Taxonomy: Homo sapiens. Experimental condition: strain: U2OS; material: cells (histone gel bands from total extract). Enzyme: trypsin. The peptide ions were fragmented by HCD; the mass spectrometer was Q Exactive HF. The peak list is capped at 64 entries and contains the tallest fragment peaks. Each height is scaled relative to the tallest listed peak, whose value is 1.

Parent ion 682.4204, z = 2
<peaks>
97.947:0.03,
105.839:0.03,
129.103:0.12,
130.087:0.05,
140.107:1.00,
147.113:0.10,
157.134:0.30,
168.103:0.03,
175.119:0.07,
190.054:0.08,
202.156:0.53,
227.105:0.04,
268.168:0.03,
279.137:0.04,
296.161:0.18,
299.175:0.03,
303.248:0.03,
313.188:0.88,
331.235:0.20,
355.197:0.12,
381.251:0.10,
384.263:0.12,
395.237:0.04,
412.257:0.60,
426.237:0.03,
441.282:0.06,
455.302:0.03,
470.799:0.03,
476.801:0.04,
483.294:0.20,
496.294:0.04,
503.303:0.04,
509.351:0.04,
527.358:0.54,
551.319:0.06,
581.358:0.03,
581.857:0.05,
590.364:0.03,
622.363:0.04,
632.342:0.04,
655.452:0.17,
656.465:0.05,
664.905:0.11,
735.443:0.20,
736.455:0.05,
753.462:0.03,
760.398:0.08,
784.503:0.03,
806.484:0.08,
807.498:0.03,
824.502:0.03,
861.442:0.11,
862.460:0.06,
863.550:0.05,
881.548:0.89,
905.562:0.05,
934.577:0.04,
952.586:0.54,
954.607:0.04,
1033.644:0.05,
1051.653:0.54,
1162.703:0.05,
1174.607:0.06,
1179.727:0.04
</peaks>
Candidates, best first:
1) K[Propionyl]QVAPEKPVK[Propionyl]K | very likely
Modifications: propionylation on K1 and propionylation on K10
Formula: C63H110N16O17
Calculated monoisotopic mass: 1362.8235 Da
Error: +2.0 ppm
Matched intensity: 67%
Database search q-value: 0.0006
Protein's organism: Homo sapiens
Peak annotations: y1-H2O at 129.103 | y1-NH3 at 130.087 | y1 at 147.113 | a1 at 157.134 | PE internal at 227.105 | VAP internal at 268.168 | b2-NH3 at 296.161 | QVA internal at 299.175 | b2 at 313.188 | y2 at 331.235 | b6²⁺ at 355.197 | PVK[Propionyl] internal at 381.251 | a3 at 384.263 | b3 at 412.257 | APEK internal at 426.237 | y7²⁺ at 441.282 | a4 at 455.302 | y8²⁺ at 476.801 | b4 at 483.294 | y4 at 527.358 | PEKPV internal at 551.319 | y10-H2O²⁺ at 581.358 | y10²⁺ at 590.364 | y5 at 655.452 | PEKPVK[Propionyl] internal at 735.443 | y7 at 881.548 | y8-H2O at 934.577 | y8 at 952.586 | y9-H2O at 1033.644 | y9 at 1051.653